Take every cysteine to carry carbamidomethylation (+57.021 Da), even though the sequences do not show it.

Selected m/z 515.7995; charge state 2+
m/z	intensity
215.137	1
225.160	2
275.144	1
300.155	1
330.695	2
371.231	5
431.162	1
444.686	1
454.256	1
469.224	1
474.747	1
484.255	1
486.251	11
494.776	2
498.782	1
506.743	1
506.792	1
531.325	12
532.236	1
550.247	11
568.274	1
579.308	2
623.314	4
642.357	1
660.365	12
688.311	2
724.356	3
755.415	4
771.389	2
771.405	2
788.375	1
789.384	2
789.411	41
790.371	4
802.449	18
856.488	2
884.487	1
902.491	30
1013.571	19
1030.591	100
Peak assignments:
y5: 531.325
y6 +E: 660.365
y7 +E: 789.411
y8 +L: 902.491
b3 +KLE: 371.231
b8: 856.488
y6-H2O: 642.357
y7-H2O: 771.405
y8-H2O: 884.487
b2-NH3: 225.160
prec-H2O(2+): 506.792
prec: 1030.591
Peptide call: KLEESGVIR - secure
Calculated monoisotopic mass: 1029.5819 Da
Precursor error: +2.5 ppm
Precursor neutral mass: 1029.584 Da

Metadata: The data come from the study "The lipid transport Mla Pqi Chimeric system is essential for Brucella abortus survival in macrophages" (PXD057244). The sample was obtained from Brucella abortus. Conditions of this sample: material: cell lysate; extract: Strep-tag affinity pull-down of MpcA (MagStrep XT beads). Protein cleavage by trypsin. Acquisition instrument: timsTOF Pro.